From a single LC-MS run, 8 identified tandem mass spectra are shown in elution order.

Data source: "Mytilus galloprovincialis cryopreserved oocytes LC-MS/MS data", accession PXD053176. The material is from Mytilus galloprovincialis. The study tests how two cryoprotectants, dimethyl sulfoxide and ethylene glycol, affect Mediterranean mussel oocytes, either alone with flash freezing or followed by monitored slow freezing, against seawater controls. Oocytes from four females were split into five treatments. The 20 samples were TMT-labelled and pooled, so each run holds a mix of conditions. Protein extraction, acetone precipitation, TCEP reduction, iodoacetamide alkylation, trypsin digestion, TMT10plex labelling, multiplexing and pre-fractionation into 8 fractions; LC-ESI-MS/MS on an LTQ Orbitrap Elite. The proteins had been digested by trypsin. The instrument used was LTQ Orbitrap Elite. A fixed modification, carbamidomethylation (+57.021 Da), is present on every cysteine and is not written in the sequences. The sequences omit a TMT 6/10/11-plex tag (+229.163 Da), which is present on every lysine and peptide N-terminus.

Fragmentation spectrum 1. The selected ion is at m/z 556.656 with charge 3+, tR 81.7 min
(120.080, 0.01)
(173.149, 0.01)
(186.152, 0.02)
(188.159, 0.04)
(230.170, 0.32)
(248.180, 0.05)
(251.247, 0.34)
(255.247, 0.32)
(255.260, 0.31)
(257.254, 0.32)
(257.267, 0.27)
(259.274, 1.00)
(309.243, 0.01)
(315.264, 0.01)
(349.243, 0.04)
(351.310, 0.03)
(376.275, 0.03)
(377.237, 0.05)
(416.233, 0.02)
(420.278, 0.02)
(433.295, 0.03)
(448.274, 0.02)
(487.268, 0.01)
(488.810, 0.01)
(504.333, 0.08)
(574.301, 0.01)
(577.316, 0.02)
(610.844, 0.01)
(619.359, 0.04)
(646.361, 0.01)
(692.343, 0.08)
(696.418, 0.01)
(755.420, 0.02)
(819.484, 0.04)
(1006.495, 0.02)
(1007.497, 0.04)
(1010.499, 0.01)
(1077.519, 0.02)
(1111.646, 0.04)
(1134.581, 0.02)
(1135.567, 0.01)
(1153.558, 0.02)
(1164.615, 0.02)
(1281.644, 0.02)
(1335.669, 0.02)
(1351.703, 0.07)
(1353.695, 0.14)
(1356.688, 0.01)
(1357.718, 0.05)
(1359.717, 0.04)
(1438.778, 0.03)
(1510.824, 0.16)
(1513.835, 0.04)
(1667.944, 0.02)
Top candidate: FAEDKDAGK (90%)
Modified residues: only the fixed ones | Calculated monoisotopic mass: 1666.9499 Da | Bonds covered: 8 of 8 | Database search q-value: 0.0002
Peak annotations:
- immonium F, 120.080
- whole tag, 230.170
- a1, 349.243
- y1, 376.275
- b1, 377.237
- a2, 420.278
- y2, 433.295
- b2, 448.274
- y5++, 488.810
- y3, 504.333
- b6-NH3++, 574.301
- b3, 577.316
- y7++, 610.844
- y4, 619.359
- y8++, 646.361
- b4, 692.343
- b6, 1164.615
- precursor, 1667.944

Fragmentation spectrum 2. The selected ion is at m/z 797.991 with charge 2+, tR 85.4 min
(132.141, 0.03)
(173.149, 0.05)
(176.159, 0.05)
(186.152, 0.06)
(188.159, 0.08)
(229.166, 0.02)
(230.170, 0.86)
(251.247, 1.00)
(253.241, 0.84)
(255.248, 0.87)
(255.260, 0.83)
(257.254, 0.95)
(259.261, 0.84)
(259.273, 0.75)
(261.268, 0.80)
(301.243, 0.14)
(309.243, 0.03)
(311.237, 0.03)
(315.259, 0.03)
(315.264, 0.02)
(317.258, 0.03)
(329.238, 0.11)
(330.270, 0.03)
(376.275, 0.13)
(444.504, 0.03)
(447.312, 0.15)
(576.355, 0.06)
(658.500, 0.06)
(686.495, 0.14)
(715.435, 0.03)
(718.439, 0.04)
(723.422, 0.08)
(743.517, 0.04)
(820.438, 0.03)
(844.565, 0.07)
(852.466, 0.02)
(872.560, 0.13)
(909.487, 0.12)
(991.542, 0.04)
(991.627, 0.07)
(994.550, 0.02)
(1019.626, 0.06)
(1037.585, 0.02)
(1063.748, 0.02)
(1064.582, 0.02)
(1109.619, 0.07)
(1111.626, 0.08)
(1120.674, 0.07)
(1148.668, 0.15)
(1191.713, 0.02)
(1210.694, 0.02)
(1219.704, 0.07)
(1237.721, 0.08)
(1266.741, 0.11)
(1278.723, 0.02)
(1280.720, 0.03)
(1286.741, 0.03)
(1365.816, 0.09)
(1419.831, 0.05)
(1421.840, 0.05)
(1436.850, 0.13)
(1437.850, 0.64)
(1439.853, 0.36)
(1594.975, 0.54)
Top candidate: VKGEFEAK (90%)
Modified residues: only the fixed ones | Calculated monoisotopic mass: 1593.9699 Da | Bonds covered: 7 of 7 | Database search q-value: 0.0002
Peak annotations:
- whole tag, 230.170
- a1, 301.243
- b1, 329.238
- y1, 376.275
- y2, 447.312
- y3, 576.355
- a2, 658.500
- b2, 686.495
- y4, 723.422
- b3, 743.517
- a4, 844.565
- y5, 852.466
- b4, 872.560
- y6, 909.487
- a5, 991.627
- b5, 1019.626
- a6, 1120.674
- b6, 1148.668
- a7, 1191.713
- b7, 1219.704
- y7, 1266.741
- precursor, 1594.975

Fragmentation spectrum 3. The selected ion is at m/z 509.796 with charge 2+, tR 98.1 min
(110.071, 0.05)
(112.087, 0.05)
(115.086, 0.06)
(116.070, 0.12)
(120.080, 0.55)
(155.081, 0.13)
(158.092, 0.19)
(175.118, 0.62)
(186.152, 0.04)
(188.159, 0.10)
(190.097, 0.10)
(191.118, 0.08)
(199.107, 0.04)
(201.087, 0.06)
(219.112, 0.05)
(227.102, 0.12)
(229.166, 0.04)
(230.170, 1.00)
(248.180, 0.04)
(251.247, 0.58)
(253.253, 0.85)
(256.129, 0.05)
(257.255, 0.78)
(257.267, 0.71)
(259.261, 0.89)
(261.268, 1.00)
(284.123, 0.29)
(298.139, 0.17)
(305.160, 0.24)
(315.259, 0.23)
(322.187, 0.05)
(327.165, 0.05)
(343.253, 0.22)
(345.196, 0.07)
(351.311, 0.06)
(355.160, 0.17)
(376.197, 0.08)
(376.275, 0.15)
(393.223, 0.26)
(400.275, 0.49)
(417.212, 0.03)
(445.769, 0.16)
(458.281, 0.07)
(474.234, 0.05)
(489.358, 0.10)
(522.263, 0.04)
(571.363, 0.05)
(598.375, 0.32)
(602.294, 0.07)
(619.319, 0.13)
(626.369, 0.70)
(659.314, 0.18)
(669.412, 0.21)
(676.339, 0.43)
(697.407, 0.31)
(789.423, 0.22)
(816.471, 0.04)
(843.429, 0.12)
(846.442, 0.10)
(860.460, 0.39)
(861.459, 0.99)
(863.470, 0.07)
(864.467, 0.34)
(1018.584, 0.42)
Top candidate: LGPEAFR (99%)
Modified residues: only the fixed ones | Calculated monoisotopic mass: 1017.5810 Da | Bonds covered: 6 of 6 | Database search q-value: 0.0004
Peak annotations:
- immonium R-NH3, 112.087
- immonium F, 120.080
- y1-NH3, 158.092
- y1, 175.118
- whole tag, 230.170
- internal-GPE, 284.123
- internal-PEA, 298.139
- y2-NH3, 305.160
- a1, 315.259
- y2, 322.187
- b1, 343.253
- internal-GPEA, 355.160
- y3-NH3, 376.197
- y3, 393.223
- b2, 400.275
- y4, 522.263
- a4, 598.375
- y5-NH3, 602.294
- y5, 619.319
- b4, 626.369
- y6-NH3, 659.314
- a5, 669.412
- y6, 676.339
- b5, 697.407
- precursor, 1018.584

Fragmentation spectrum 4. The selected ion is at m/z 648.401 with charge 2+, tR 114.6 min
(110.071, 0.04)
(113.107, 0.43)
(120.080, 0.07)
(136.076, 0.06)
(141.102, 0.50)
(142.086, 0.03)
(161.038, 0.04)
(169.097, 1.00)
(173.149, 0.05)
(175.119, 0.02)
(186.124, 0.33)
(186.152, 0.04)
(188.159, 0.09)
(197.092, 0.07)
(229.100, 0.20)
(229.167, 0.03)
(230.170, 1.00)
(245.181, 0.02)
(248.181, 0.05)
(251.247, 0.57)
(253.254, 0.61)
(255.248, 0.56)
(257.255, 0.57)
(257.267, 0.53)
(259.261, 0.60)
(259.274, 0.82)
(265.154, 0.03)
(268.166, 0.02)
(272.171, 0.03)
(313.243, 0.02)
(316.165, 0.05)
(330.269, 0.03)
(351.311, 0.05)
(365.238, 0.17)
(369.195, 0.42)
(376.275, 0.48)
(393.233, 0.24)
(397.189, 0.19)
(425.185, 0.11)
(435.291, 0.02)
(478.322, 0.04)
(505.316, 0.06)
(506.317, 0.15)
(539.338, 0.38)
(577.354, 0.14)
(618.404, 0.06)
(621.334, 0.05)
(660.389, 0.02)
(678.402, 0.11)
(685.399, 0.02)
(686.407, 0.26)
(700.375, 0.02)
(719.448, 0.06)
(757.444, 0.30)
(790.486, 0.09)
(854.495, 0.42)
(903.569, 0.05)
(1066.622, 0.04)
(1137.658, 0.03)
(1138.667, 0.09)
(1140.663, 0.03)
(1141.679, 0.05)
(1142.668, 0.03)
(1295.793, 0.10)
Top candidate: YLATLEK (90%)
Modified residues: only the fixed ones | Calculated monoisotopic mass: 1294.7902 Da | Bonds covered: 6 of 6 | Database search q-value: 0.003
Peak annotations:
- immonium Y, 136.076
- whole tag, 230.170
- a1, 365.238
- y1, 376.275
- b1, 393.233
- a2, 478.322
- y2, 505.316
- b2, 506.317
- b3, 577.354
- y3, 618.404
- b4-H2O, 660.389
- b4, 678.402
- y4, 719.448
- y5, 790.486
- y6, 903.569
- precursor, 1295.793

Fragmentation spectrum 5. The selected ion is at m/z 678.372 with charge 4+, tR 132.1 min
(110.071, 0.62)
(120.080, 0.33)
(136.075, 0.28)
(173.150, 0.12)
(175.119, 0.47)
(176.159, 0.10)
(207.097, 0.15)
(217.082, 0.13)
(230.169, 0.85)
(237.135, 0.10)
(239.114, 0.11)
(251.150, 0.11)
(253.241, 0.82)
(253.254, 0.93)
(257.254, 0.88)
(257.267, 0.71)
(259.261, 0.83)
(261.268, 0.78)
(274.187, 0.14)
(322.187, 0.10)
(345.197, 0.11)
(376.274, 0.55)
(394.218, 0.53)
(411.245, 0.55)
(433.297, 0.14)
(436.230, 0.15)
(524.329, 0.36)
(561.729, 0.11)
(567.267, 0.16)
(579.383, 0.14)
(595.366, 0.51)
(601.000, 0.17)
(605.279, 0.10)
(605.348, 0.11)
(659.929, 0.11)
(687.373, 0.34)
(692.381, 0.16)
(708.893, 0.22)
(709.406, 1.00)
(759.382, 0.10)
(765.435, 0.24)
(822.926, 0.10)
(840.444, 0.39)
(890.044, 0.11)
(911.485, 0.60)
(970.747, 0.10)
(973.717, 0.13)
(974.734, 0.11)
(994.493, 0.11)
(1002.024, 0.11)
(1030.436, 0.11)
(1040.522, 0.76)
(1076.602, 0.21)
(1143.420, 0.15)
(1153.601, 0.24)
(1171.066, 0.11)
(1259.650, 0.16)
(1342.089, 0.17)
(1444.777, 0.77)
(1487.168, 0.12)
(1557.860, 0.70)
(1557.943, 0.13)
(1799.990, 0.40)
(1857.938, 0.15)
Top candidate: DREEKEQALIEAMNAIHVR (99%)
Modified residues: only the fixed ones | Calculated monoisotopic mass: 2709.4638 Da | Bonds covered: 15 of 18 | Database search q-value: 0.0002
Peak annotations:
- immonium H, 110.071
- y1, 175.119
- whole tag, 230.169
- internal-HV, 237.135
- b2++, 251.150
- y2, 274.187
- internal-AIH, 322.187
- b1, 345.197
- y3-NH3, 394.218
- y3, 411.245
- internal-NAIH, 436.230
- y4, 524.329
- y5, 595.366
- b7++, 687.373
- y6-NH3, 692.381
- y6, 709.406
- b4, 759.382
- y7, 840.444
- y8, 911.485
- y9, 1040.522
- y10, 1153.601
- b8, 1444.777
- b9, 1557.860
- b11, 1799.990

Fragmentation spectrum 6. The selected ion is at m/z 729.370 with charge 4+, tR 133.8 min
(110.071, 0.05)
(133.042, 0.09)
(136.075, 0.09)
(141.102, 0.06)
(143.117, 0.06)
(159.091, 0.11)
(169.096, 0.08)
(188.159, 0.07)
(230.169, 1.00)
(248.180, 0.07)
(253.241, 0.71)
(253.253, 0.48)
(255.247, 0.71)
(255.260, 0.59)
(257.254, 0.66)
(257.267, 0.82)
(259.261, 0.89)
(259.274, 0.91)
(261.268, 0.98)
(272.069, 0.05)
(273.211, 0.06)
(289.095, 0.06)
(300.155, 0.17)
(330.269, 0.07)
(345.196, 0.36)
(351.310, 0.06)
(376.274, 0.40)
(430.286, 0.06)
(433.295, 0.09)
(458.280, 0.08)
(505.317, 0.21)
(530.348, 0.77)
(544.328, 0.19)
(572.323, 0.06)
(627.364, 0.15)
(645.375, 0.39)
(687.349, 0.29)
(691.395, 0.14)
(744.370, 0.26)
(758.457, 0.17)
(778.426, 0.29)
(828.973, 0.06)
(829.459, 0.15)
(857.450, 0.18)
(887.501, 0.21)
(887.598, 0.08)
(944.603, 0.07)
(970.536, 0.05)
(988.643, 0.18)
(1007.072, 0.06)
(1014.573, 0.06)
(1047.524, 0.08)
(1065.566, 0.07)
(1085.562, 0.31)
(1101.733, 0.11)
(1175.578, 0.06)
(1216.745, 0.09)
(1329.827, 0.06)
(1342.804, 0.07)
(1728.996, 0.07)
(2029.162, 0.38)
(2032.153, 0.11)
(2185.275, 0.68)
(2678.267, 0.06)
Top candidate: GASVTLECQYSANPAATSVSWEK (99%)
Modified residues: only the fixed ones | Calculated monoisotopic mass: 2913.4584 Da | Bonds covered: 11 of 22 | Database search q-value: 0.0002
Peak annotations:
- immonium C(cam), 133.042
- immonium Y, 136.075
- immonium W, 159.091
- whole tag, 230.169
- y1, 376.274
- y2, 505.317
- b4, 544.328
- b5-H2O, 627.364
- b5, 645.375
- y3, 691.395
- b6, 758.457
- y4, 778.426
- b7, 887.501
- b8, 1047.524
- y7, 1065.566
- b9, 1175.578
Probable co-eluting peptide: DINDGILDLTKPGK [z=3] - y2 433.295, b2 458.280, y3 530.348, b3 572.323, b4 687.349, b5 744.370, b6 857.450, b7 970.536, b8 1085.562, y6 1101.733

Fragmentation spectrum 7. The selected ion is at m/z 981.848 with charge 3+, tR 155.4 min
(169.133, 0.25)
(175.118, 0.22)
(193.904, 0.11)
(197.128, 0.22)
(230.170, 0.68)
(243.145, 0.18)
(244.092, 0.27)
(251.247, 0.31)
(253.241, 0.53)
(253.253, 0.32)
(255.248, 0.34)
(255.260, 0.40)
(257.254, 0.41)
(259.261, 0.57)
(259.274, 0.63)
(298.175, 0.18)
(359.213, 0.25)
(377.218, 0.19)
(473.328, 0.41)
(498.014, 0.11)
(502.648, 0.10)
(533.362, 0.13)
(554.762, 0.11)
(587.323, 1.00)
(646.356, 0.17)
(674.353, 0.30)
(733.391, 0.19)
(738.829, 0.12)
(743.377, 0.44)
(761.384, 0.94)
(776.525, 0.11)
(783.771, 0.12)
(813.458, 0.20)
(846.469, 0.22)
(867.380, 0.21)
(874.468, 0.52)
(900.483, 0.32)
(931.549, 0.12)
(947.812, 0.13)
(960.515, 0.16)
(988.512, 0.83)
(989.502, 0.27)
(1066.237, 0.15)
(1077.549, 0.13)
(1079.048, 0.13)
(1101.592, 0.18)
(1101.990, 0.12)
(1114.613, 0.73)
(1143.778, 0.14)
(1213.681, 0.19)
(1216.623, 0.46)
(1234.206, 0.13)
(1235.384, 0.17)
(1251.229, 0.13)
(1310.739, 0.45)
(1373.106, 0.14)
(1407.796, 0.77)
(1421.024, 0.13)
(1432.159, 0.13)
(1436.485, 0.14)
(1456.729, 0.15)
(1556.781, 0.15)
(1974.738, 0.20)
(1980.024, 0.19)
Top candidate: EIDSSLNIDQQPPVTLSGSALM(+15.99)NIR (90%)
Modified residues: oxidation on M22 | Calculated monoisotopic mass: 2942.5222 Da | Bonds covered: 11 of 24 | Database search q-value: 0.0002
Peak annotations:
- y1, 175.118
- whole tag, 230.170
- internal-PVT, 298.175
- b1, 359.213
- b3, 587.323
- a4, 646.356
- b4, 674.353
- y6, 733.391
- b5-H2O, 743.377
- b5, 761.384
- y8-CH4SO, 813.458
- a6, 846.469
- b6, 874.468
- y9-CH4SO, 900.483
- a7, 960.515
- b7, 988.512
- b8, 1101.592
- y11-CH4SO, 1114.613
- y12-CH4SO, 1213.681
- b9, 1216.623
- y13-CH4SO, 1310.739
- y14-CH4SO, 1407.796
- b16, 1980.024

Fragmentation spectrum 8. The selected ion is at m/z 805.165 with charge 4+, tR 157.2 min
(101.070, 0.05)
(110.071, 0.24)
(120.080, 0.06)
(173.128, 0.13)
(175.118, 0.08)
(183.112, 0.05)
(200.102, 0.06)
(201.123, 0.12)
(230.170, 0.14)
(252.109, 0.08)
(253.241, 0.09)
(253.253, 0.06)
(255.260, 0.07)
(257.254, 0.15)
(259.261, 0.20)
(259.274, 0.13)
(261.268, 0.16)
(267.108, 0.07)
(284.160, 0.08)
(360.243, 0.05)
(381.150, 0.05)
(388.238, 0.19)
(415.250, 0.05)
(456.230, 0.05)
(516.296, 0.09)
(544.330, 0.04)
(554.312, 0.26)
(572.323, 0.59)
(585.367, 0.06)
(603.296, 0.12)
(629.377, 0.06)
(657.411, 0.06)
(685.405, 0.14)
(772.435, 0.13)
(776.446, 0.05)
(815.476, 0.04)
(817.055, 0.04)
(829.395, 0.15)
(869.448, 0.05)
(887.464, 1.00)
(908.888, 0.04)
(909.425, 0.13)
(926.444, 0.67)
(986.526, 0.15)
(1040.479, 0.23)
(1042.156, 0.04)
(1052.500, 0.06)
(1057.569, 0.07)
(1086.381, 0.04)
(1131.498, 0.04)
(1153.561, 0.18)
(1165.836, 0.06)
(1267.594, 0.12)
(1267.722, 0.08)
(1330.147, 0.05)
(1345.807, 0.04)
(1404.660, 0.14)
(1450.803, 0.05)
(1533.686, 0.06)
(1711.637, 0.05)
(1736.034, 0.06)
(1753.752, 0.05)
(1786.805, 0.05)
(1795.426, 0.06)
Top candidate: GTPSLSDVAQVTVTVEHNLNPPEFGHSR (99%)
Modified residues: only the fixed ones | Calculated monoisotopic mass: 3216.6366 Da | Bonds covered: 15 of 27 | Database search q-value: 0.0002
Peak annotations:
- immonium Q, 101.070
- immonium H, 110.071
- immonium F, 120.080
- internal-SL-CO, 173.128
- y1, 175.118
- internal-SL-H2O, 183.112
- internal-AQ, 200.102
- internal-SL, 201.123
- whole tag, 230.170
- internal-HN, 252.109
- internal-EH, 267.108
- a2, 360.243
- internal-EHN, 381.150
- b2, 388.238
- y4, 456.230
- a4, 544.330
- b4-H2O, 554.312
- b4, 572.323
- y5, 603.296
- a5, 657.411
- b5, 685.405
- b6, 772.435
- y7, 829.395
- b7-H2O, 869.448
- b7, 887.464
- y8-NH3, 909.425
- y8, 926.444
- b8, 986.526
- y9, 1040.479
- b9, 1057.569
- y10, 1153.561
- y12, 1404.660